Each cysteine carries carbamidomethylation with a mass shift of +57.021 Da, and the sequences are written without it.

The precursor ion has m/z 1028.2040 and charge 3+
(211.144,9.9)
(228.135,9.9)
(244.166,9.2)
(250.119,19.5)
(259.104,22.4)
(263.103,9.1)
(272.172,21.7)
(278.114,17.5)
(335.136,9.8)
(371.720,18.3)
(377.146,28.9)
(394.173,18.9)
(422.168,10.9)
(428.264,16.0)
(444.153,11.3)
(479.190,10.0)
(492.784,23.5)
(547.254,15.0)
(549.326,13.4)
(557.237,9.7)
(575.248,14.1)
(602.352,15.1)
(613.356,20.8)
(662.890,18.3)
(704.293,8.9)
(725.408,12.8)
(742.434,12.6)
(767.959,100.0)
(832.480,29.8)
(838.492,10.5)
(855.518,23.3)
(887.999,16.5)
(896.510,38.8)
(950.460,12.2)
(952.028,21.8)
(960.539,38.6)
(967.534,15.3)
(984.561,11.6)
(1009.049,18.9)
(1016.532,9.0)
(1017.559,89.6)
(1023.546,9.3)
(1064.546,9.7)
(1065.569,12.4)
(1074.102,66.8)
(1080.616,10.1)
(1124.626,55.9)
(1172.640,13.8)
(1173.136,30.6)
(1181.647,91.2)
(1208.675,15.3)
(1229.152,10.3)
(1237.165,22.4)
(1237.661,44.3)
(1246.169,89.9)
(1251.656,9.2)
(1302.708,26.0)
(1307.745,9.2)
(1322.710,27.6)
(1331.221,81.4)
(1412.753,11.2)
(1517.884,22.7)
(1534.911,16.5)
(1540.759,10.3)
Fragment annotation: 272.172 (y2 +PR); 742.434 (y7); 371.720 (y7^2+); 855.518 (y8 +L); 428.264 (y8^2+); 984.561 (y9 +E); 492.784 (y9^2+); 549.326 (y10^2+ +I); 613.356 (y11^2+ +Q); 662.890 (y12^2+ +V); 1534.911 (y14 +PI); 767.959 (y14^2+); 832.480 (y15^2+ +E); 896.510 (y16^2+ +Q); 960.539 (y17^2+ +Q); 1017.559 (y18^2+ +N); 1074.102 (y19^2+ +L); 1124.626 (y20^2+ +T); 1181.647 (y21^2+ +N); 1246.169 (y22^2+ +E); 1302.708 (y23^2+ +L); 1331.221 (y24^2+ +G); 1412.753 (y25^2+ +Y); 259.104 (b3 +GSN); 422.168 (b4 +Y); 479.190 (b5 +G); 725.408 (y7-NH3); 838.492 (y8-NH3); 967.534 (y9-NH3); 1080.616 (y10-NH3); 1208.675 (y11-NH3); 1307.745 (y12-NH3); 1517.884 (y14-NH3); 887.999 (y16-NH3^2+); 952.028 (y17-NH3^2+); 1009.049 (y18-NH3^2+); 1172.640 (y21-H2O^2+); 1173.136 (y21-NH3^2+); 1237.165 (y22-H2O^2+); 1237.661 (y22-NH3^2+); 1322.710 (y24-NH3^2+); 575.248 (b6-NH3); 704.293 (b7-NH3); 394.173 (a4); 211.144 (int PI); 228.135 (int LN); 250.119 (int NY-CO); 278.114 (int NY); 335.136 (int NYG)
Best hit: GSNYGLENTLNQQEPIVQIELGASVRPR
Est. probability: 99%
Formula: C132H216N40O45 | Theoretical neutral mass: 3081.5843 Da | Intensity explained: 88% | Protein's organism: Fusobacterium nucleatum | Measured neutral mass: 3081.590 Da | Order taken from the database: G1-N3, P15-I16, G22-R26, P27-R28

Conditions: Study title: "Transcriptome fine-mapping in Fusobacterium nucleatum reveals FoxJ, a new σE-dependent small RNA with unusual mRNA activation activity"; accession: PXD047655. The material is from Fusobacterium nucleatum subsp. nucleatum ATCC 23726. Sample conditions: strain: ATCC 23726; material: cells; genome: NZ_CP028109.1. Digestion: trypsin. Instrument: Orbitrap Fusion (fragmentation by HCD).